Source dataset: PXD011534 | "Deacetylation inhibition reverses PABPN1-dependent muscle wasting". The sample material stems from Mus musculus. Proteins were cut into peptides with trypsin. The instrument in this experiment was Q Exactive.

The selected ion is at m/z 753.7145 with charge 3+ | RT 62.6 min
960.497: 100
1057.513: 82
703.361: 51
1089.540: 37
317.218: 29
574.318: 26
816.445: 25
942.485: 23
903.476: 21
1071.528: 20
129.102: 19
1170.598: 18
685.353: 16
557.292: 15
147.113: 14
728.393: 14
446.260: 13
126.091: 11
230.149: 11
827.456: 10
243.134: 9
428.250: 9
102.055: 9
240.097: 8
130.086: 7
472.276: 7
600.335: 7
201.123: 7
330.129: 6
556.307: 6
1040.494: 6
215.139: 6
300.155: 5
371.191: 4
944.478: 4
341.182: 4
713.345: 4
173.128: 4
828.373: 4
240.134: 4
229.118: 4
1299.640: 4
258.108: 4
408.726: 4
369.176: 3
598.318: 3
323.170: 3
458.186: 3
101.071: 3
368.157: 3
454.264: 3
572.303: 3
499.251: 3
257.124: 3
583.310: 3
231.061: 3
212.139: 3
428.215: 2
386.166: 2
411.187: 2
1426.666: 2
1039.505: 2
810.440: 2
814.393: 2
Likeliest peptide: TKLEQQVDDLEGSLEQEK[Acetyl]K [98%]
Share of listed intensity explained: 96%; Backbone bonds with an ion: 16 of 18; Observed mass: 2258.122 Da; Order not shown by the fragments: T1-K2, L3-E4
Assignments: 101.071 [Imm-Q]; 102.055 [Imm-E]; 126.091 [Imm-K(ac)-NH3]; 129.102 [y1-H2O]; 130.086 [y1-NH3]; 147.113 [y1]; 173.128 [internal SL-CO]; 201.123 [internal SL]; 212.139 [b2-H2O]; 215.139 [internal LE-CO]; 229.118 [internal DL]; 230.149 [b2]; 231.061 [internal DD]; 240.097 [internal EQ-H2O]; 243.134 [internal LE]; 257.124 [internal QQ]; 258.108 [internal EQ]; 300.155 [internal EK[Acetyl]]; 317.218 [y2]; 330.129 [internal VDD]; 368.157 [internal EQQ-H2O]; 371.191 [internal LEQ]; 386.166 [internal EQQ]; 408.726 [y6++]; 428.215 [internal QEK[Acetyl]]; 428.250 [y3-H2O]; 446.260 [y3]; 454.264 [b4-H2O]; 458.186 [internal QVDD]; 472.276 [b4]; 499.251 [internal LEQQ]; 556.307 [y4-H2O]; 557.292 [y4-NH3]; 574.318 [y4]; 583.310 [b5-NH3]; 600.335 [b5]; 685.353 [y5-H2O]; 703.361 [y5]; 713.345 [b13-H2O++]; 728.393 [b6]; 810.440 [b7-NH3]; 816.445 [y6]; 827.456 [b7]; 903.476 [y7]; 942.485 [b8]; 960.497 [y8]; 1039.505 [b9-H2O]; 1040.494 [b9-NH3]; 1057.513 [b9]; 1071.528 [y9-H2O]; 1089.540 [y9]; 1170.598 [b10]; 1299.640 [b11]; 1426.666 [b13-NH3]